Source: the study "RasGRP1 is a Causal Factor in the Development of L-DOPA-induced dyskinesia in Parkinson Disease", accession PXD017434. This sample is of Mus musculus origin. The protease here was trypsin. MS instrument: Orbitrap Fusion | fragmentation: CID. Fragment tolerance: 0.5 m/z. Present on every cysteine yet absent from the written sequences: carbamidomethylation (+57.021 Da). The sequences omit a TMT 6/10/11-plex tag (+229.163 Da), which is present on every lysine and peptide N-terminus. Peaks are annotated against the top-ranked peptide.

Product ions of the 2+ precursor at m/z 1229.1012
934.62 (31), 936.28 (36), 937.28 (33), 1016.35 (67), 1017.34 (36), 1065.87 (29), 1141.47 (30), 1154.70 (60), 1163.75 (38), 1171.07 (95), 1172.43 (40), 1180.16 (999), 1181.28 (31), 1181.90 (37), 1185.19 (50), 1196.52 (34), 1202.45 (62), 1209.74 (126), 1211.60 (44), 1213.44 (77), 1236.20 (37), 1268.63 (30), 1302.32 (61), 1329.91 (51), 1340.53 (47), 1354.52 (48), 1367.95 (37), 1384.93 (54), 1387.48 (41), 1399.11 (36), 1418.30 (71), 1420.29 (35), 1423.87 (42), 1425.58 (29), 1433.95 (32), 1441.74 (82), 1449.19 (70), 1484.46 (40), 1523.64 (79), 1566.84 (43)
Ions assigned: 1441.74 y10; 1016.35 b6; 1180.16 precursor-H3PO4^2+; 1017.34 b6 isotope
Peptide candidates:
1) FDS[Phospho]LEDSPEEREPLQK (55%)
2) FDSLEDS[Phospho]PEEREPLQK (35%)
These differ only in where the modification sits.
From protein: Succinate dehydrogenase assembly factor 4, mitochondrial (Sdhaf4, Q8BTE0)
Position in protein: 54-69
Organism: Mus musculus
Precursor neutral mass: 2456.188 Da